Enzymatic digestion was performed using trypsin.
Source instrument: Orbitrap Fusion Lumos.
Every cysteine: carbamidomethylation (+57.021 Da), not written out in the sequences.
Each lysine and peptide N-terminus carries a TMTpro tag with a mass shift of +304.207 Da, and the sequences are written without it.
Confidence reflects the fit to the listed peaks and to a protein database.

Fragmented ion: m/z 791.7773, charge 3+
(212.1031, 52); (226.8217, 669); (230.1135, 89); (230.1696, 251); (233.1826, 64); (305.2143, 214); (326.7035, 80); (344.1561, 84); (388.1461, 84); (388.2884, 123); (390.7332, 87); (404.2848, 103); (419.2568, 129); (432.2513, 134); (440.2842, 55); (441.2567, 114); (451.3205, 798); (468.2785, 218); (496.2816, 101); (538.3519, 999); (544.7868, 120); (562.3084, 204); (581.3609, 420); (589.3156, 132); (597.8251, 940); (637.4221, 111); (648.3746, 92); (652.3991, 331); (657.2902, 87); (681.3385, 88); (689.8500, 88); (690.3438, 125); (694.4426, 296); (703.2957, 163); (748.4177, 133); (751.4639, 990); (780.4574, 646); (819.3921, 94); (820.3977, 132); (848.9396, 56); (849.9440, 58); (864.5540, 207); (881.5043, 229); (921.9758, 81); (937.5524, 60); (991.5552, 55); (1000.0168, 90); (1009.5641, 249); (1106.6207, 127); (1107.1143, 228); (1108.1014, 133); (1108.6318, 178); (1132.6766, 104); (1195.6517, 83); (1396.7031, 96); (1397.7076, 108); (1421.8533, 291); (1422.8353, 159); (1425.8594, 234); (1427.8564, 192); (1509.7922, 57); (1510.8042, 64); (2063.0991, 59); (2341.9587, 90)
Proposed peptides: {"YLAQTQNASDLIGGVSK": "high, 99%"}
PTMs: only the fixed ones
Precursor mass error: -4.0 ppm
Bonds covered: 13 of 16
Neutral mass: 2372.310 Da
What each peak is:
* 538.3519 = y2
* 751.4639 = y5
* 451.3205 = y1
* 780.4574 = b4
* 581.3609 = b2
* 652.3991 = b3
* 694.4426 = y4
* 1009.5641 = b6
* 881.5043 = b5
* 468.2785 = b1
* 305.2143 = intact tag
* 864.5540 = y6
* 637.4221 = y3
* 1397.7076 = b10 M+1
* 1396.7031 = b10
* 230.1135 = int QT
* 344.1561 = int TQN
* 388.1461 = int NASD
* 1510.8042 = b11 M+1
* 1509.7922 = b11
* 991.5552 = b6-H2O
* 440.2842 = a1
* 212.1031 = int QT-H2O